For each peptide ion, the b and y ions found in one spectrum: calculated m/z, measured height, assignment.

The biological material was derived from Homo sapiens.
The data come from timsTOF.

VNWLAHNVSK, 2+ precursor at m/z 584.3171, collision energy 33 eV
* 214.119	54 "b2"
* 234.145	128 "y2"
* 333.213	156 "y3"
* 400.198	263 "b3"
* 447.256	425 "y4"
* 513.282	138 "b4"
* 584.315	847 "y5"
* 584.319	989 "b5"
* 655.352	1000 "y6"
* 721.378	122 "b6"
* 768.436	525 "y7"
* 835.421	39 "b7"
* 934.489	110 "b8"
* 954.516	485 "y8"
* 1021.521	71 "b9"
* 1068.558	78 "y9"

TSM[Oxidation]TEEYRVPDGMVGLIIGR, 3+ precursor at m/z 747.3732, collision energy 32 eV
* 364.245	444 "y7++"
* 437.170	569 "b4"
* 458.309	462 "y4"
* 507.713	719 "b8++"
* 557.248	744 "b9++"
* 564.316	500 "y11++"
* 566.213	375 "b5"
* 571.393	581 "y5"
* 605.774	538 "b10++"
* 628.414	800 "y6"
* 663.288	444 "b11++"
* 691.798	363 "b12++"
* 691.900	825 "y13++"
* 695.255	244 "b6"
* 727.482	363 "y7"
* 757.319	525 "b13++"
* 773.432	525 "y14++"
* 806.853	538 "b14++"
* 837.953	925 "y15++"
* 858.523	456 "y8"
* 902.475	375 "y16++"
* 915.544	712 "y9"
* 952.999	781 "y17++"
* 1004.990	488 "b18++"
* 1014.420	381 "b8"
* 1026.516	1000 "y18++"
* 1030.571	425 "y10"
* 1033.500	294 "b19++"
* 1113.488	169 "b9"
* 1127.624	306 "y11"
* 1325.568	594 "b11"

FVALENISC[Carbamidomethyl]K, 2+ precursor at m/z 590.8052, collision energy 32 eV
* 247.144	458 "b2"
* 307.143	409 "y2"
* 318.181	615 "b3"
* 394.175	526 "y3"
* 431.265	227 "b4"
* 507.260	571 "y4"
* 560.308	340 "b5"
* 621.302	482 "y5"
* 674.351	211 "b6"
* 750.345	458 "y6"
* 787.435	211 "b7"
* 863.429	611 "y7"
* 874.467	243 "b8"
* 934.466	1000 "y8"
* 1033.535	186 "y9"
* 1034.498	125 "b9"

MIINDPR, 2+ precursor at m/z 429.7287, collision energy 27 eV
* 245.132	129 "b2"
* 272.172	409 "y2"
* 387.199	147 "y3"
* 501.242	207 "y4"
* 587.286	82 "b5"
* 614.326	1000 "y5"
* 727.410	134 "y6"

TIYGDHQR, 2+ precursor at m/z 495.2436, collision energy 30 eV
* 303.178	206 "y2"
* 440.236	348 "y3"
* 555.263	294 "y4"
* 612.285	966 "y5"
* 687.310	358 "b6"
* 775.348	1000 "y6"
* 888.432	490 "y7"

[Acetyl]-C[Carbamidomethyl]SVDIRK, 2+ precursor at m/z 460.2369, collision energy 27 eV
* 290.081	274 "b2"
* 303.214	99 "y2"
* 389.149	260 "b3"
* 416.298	1000 "y3"
* 504.176	254 "b4"
* 531.325	907 "y4"
* 630.393	345 "y5"
* 773.361	226 "b6"

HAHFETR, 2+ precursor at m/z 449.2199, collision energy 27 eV
* 405.209	1000 "y3"
* 493.231	353 "b4"
* 552.278	799 "y4"
* 689.337	406 "y5"
* 723.321	250 "b6"

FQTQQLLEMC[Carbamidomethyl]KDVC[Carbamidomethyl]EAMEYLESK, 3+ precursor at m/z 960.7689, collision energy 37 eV
* 276.134	766 "b2"
* 377.182	719 "b3"
* 505.241	922 "b4"
* 639.335	484 "y5"
* 746.383	484 "b6"
* 859.467	250 "b7"
* 899.418	586 "y7"
* 970.455	758 "y8"
* 1099.498	602 "y9"
* 1188.533	1000 "y19++"
* 1303.086	281 "y21++"

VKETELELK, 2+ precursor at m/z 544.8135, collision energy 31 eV
* 228.171	326 "b2"
* 260.197	629 "y2"
* 357.213	142 "b3"
* 389.239	239 "y3"
* 502.324	264 "y4"
* 587.304	90 "b5"
* 631.366	361 "y5"
* 700.388	297 "b6"
* 732.414	248 "y6"
* 829.430	177 "b7"
* 861.456	1000 "y7"
* 942.514	271 "b8"
* 989.551	213 "y8"

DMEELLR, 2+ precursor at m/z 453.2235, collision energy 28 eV
* 247.075	94 "b2"
* 288.203	200 "y2"
* 376.117	240 "b3"
* 401.287	363 "y3"
* 505.160	160 "b4"
* 530.330	826 "y4"
* 659.372	1000 "y5"
* 731.328	223 "b6"
* 790.413	120 "y6"

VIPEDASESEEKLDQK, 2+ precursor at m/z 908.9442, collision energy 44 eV
* 275.171	1000 "y2"
* 390.198	649 "y3"
* 503.282	658 "y4"
* 554.282	947 "b5"
* 631.377	377 "y5"
* 760.420	395 "y6"
* 889.463	500 "y7"
* 928.426	518 "b9"
* 976.495	509 "y8"
* 1105.537	237 "y9"
* 1192.569	790 "y10"
* 1263.606	842 "y11"
* 1378.633	430 "y12"
* 1542.717	386 "b14"
* 1604.729	526 "y14"